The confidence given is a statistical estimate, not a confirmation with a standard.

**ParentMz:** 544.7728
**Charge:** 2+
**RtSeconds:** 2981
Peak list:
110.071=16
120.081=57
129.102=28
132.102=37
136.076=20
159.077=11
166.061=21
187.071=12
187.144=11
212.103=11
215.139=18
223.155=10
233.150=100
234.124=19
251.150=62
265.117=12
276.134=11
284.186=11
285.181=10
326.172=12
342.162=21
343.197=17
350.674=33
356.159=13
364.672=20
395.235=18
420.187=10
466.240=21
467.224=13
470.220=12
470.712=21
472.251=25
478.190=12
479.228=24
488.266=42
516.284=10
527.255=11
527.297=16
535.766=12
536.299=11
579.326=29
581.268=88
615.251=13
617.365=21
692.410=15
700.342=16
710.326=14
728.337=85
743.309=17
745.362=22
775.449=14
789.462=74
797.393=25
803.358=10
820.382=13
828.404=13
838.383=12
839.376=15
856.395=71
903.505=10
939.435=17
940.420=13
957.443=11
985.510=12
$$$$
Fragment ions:
Imm-H 110.071
Imm-F 120.081
y1 132.102
y2-H2O 215.139
a2 223.155
y2 233.150
b2 251.150
int. FQ 276.134
y3-H2O 343.197
b6-NH3++ 356.159
b6++ 364.672
b7-NH3++ 420.187
b4 467.224
b8-H2O++ 470.220
b8-NH3++ 470.712
int. SENF 478.190
b8++ 479.228
p-H2O++ 535.766
b5 581.268
a6 700.342
b6-H2O 710.326
b6 728.337
y7-H2O 820.382
a7 828.404
b7-NH3 839.376
b7 856.395
b8-H2O 939.435
b8-NH3 940.420
b8 957.443
First choice: IHSENFQTL (prob. 0.99)
Modified residues: none; Molecular formula: C48H73N13O16; Monoisotopic mass: 1087.5298 Da; Explained intensity: 55%; Backbone bonds with an ion: 6 of 8; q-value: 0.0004; Taxon: Homo sapiens; Order not shown by the fragments: I1-H2, S3-E4

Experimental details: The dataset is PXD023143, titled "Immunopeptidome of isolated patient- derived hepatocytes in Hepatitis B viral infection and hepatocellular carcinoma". The sample under study is from Homo sapiens. Sample details: extract: HLA-I bound peptides (immunoprecipitation). Undigested sample; no protease applied. Run on Orbitrap Fusion Lumos, fragmented with HCD.